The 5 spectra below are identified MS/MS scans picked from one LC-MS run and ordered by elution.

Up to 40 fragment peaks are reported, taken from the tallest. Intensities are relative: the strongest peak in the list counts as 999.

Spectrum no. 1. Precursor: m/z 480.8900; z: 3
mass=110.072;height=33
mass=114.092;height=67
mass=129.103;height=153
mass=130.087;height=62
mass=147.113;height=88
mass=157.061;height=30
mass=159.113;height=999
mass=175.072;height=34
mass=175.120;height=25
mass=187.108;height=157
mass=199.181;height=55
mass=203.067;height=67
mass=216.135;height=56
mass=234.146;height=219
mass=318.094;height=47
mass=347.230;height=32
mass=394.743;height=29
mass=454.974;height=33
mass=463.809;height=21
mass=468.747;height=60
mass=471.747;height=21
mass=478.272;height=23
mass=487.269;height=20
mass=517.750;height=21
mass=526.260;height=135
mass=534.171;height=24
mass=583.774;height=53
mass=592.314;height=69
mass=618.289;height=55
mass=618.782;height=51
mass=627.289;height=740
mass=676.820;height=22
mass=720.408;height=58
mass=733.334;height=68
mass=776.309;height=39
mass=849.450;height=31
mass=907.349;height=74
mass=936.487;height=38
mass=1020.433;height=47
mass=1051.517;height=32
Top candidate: SVSDDSEKNMISK as its M+1 isotope (0.90)
PTMs: none; Formula: C57H98N16O25S; Calculated mass: 1438.6610 Da
Peak annotations:
129.103	y1-H2O+
130.087	y1-NH3+
147.113	y1+
159.113	a2+
175.072	int SD-CO
187.108	b2+
203.067	int SD
216.135	y2-H2O+
234.146	y2+
318.094	int SDD
347.230	y3+
468.747	y8++
478.272	y4+
487.269	int KNMI
517.750	y9-NH3++
526.260	y9++
583.774	y10++
592.314	y5+
618.289	y11-H2O++
618.782	y11-NH3++
627.289	y11++
676.820	y12++
720.408	y6+
849.450	y7+
936.487	y8+
1051.517	y9+

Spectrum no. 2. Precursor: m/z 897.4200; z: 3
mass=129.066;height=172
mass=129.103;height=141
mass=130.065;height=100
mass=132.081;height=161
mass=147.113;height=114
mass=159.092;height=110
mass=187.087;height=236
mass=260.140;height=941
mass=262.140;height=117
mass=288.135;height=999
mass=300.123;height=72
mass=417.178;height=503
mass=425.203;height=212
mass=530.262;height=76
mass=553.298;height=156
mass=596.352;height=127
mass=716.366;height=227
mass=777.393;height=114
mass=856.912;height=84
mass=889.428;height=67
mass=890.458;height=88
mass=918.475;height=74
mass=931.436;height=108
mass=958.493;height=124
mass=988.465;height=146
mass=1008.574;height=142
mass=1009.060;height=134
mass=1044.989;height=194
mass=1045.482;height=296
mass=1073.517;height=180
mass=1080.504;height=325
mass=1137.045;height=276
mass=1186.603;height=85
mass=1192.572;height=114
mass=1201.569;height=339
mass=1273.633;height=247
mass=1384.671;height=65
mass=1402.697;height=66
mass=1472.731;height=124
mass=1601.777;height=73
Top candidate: TWELANNMQEAQSIDEIYKYDK as its M+1 isotope (0.90)
PTMs: none; Formula: C118H177N29O41S; Calculated mass: 2688.2377 Da
Peak annotations:
129.103	y1-H2O+
147.113	y1+
159.092	W immonium
260.140	a2+
262.140	y2+
288.135	b2+
417.178	b3+
425.203	y3+
530.262	b4+
553.298	y4+
716.366	y5+
856.912	y14-NH3++
958.493	y7+
1044.989	y17++
1045.482	y17++ isotope
1073.517	y8+
1080.504	y18++
1137.045	y19++
1186.603	y9+
1192.572	y20-H2O++
1201.569	y20++
1273.633	y10+
1384.671	y11-NH3+
1472.731	y12+
1601.777	y13+

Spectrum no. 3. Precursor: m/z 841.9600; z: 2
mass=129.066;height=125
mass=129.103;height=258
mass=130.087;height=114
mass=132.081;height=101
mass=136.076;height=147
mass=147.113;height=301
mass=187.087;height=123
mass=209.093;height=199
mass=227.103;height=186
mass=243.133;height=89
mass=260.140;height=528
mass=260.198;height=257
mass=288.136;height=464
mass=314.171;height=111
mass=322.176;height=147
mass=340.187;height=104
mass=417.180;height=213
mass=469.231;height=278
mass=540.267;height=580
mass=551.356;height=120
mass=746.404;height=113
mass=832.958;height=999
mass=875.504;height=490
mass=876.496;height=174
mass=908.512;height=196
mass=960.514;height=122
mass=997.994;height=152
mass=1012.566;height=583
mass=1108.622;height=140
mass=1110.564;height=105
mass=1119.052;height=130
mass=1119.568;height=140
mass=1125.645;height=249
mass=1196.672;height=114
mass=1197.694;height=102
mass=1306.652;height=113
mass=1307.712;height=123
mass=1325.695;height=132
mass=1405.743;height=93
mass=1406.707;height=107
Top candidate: (+42.01)-TTIEAIHGLMSQVIK (0.90)
PTMs: acetylation on the N-terminus; Formula: C74H127N19O23S; Calculated mass: 1681.9073 Da
Peak annotations:
129.103	y1-H2O+
130.087	y1-NH3+
147.113	y1+
227.103	b2-H2O+
243.133	int IE
260.198	y2+
314.171	int IEA
340.187	b3-H2O+
469.231	b4-H2O+
540.267	b5-H2O+
832.958	precursor-H2O++
875.504	y8+
960.514	b9-H2O+
1012.566	y9+
1108.622	y10-NH3+
1125.645	y10+
1196.672	y11+
1306.652	b12-H2O+
1307.712	y12-H2O+
1406.707	b13-NH3+

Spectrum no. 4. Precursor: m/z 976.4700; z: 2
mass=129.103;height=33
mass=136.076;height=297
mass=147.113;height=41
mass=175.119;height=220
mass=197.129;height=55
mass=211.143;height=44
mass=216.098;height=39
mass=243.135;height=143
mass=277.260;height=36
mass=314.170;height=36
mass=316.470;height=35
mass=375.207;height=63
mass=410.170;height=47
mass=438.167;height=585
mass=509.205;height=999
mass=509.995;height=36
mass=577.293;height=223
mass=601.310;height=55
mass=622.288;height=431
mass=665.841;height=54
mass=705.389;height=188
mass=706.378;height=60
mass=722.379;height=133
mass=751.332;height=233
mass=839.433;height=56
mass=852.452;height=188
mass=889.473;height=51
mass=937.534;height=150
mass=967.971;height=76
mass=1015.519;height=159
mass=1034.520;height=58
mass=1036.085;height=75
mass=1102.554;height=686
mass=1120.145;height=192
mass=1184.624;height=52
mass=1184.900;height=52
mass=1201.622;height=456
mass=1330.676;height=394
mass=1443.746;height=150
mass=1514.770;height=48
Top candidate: (-17.03)-QYYALEVSYFKSSLDR (0.99)
PTMs: cyclisation to pyroglutamate on the N-terminus; Formula: C91H130N20O28; Calculated mass: 1950.9363 Da
Peak annotations:
136.076	Y immonium
175.119	y1+
243.135	int LE
314.170	int ALE
410.170	a3+
438.167	b3+
509.205	b4+
577.293	y5+
601.310	y10++
622.288	b5+
665.841	y11++
705.389	y6+
722.379	y12++
751.332	b6+
839.433	y14++
852.452	y7+
967.971	precursor-NH3++
1015.519	y8+
1102.554	y9+
1201.622	y10+
1330.676	y11+
1443.746	y12+
1514.770	y13+

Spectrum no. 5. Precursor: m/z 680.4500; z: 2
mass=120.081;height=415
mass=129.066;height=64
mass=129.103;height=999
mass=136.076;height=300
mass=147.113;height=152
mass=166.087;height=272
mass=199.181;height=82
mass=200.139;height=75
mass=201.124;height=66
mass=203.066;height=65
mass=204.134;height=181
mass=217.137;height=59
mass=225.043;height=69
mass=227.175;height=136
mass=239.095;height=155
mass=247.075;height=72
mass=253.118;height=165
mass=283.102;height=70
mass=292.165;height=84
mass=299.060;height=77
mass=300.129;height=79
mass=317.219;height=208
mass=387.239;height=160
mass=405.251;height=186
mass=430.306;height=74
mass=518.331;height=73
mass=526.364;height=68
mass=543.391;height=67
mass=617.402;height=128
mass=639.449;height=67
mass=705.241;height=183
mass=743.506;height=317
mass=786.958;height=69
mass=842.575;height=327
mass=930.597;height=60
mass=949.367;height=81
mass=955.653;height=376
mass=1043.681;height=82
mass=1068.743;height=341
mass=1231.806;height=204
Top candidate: KYILVSLILLGK (0.99)
PTMs: none; Formula: C67H118N14O15; Calculated mass: 1358.8901 Da
Peak annotations:
129.103	y1-H2O+
136.076	Y immonium
147.113	y1+
199.181	int IL-CO
201.124	int SL
204.134	y2+
227.175	int IL
292.165	b2+
317.219	y3+
387.239	b3-H2O+
405.251	b3+
430.306	y4+
518.331	b4+
526.364	y5-NH3+
543.391	y5+
617.402	b5+
639.449	y6-NH3+
743.506	y7+
842.575	y8+
930.597	b8+
955.653	y9+
1043.681	b9+
1068.743	y10+
1231.806	y11+

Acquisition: Sample source (organism): Homo sapiens. The protease used was trypsin. Fragmented using HCD.